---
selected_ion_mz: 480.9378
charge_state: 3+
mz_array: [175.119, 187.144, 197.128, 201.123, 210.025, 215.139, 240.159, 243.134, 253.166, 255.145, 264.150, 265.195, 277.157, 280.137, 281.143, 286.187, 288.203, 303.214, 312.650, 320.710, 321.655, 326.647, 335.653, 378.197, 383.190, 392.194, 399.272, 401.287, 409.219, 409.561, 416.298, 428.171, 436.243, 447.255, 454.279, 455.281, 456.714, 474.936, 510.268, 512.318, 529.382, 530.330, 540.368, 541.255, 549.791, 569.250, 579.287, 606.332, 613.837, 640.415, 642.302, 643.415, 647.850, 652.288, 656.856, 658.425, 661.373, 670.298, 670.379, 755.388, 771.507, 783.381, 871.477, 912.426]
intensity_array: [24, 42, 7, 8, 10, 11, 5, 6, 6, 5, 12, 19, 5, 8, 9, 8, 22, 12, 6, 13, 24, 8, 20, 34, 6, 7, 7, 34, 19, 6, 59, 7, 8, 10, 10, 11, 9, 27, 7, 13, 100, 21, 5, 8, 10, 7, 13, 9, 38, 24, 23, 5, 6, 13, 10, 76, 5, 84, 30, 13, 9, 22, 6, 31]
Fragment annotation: a2+ = 187.144, b2-H2O+ = 197.128, b2+ = 215.139, int. LE = 243.134, y4++ = 265.195, y2-NH3+ = 286.187, y2+ = 303.214, y5-H2O++ = 320.710, b5-H2O++ = 326.647, b5++ = 335.653, b6-H2O++ = 383.190, b6++ = 392.194, y3-NH3+ = 399.272, b3+ = 409.219, y9+++ = 409.561, y3+ = 416.298, y10+++ = 447.255, b7++ = 456.714, p-H2O+++ = 474.936, b4+ = 510.268, int. ELLR = 512.318, y4+ = 529.382, int. LH[Carbamidomethyl]TC[Carbamidomethyl] = 569.250, y9++ = 613.837, y5-H2O+ = 640.415, a5+ = 642.302, b10++ = 647.850, b5-H2O+ = 652.288, y5+ = 658.425, y10-H2O++ = 661.373, b5+ = 670.298, y10++ = 670.379, a6+ = 755.388, y6+ = 771.507, b6+ = 783.381, b7+ = 912.426
Putative IDs: {"TLH[Carbamidomethyl]TC[Carbamidomethyl]LELLRK": "90%"}
Elemental formula: C62H109N19O18S
Calculated monoisotopic mass: 1439.7919 Da
Share of listed intensity explained: 70%
Bonds covered: 10 of 10
Observed mass: 1439.792 Da
Order not shown by the fragments: none

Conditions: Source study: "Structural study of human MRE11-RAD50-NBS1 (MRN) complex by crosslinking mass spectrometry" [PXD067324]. Sample origin: Homo sapiens. Experimental condition: material: purified recombinant MRN complex with ATM and DNA; strain: Expi293F (expression host); treatment: BS3 crosslinking with 80 bp dsDNA, ATP and ATM; extract: in-gel trypsin digest. Proteins were proteolysed with trypsin. MS instrument: Orbitrap Exploris 480. These are deconvoluted peaks, so an ion of higher charge, the precursor included, can appear at its 1+ m/z.